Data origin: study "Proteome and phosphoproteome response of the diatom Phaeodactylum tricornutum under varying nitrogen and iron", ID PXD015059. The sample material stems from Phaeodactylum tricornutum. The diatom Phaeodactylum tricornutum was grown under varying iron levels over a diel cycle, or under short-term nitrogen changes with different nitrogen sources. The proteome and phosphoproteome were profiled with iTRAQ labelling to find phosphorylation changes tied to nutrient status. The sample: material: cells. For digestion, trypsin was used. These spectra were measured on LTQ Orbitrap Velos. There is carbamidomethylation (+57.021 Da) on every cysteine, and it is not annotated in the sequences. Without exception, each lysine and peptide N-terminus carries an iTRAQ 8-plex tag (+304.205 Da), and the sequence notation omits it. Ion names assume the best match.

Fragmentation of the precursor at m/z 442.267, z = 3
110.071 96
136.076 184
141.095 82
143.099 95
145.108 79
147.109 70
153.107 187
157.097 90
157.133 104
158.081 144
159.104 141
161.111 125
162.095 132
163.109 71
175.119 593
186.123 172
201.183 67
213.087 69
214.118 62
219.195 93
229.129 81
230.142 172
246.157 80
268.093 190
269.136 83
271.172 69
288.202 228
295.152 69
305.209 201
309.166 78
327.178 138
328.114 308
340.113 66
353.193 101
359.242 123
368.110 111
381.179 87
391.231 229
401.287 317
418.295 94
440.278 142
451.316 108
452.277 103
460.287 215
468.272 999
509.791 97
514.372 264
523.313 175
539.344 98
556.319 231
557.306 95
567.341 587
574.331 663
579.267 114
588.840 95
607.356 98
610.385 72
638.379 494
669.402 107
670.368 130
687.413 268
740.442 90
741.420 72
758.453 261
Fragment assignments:
175.12: y1
246.16: y2
359.24: y3
460.29: y4
574.33: y5
687.41: y6
758.45: y7
468.27: b1
567.34: b2
638.38: b3
229.13: y2-NH3
556.32: y5-H2O
557.31: y5-NH3
669.40: y6-H2O
740.44: y7-H2O
741.42: y7-NH3
440.28: a1
539.34: a2
610.39: a3
136.08: imm Y
Suggested sequence: YVALNTLAR
Match confidence: high
Mods: only the fixed ones
Calculated mass: 1323.7817 Da
Share of listed intensity explained: 49%
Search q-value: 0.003
Source protein: GAE domain-containing protein (PHATR_13511, B5Y3G8)
Species: Phaeodactylum tricornutum
Observed mass: 1323.779 Da
Order taken from the database: none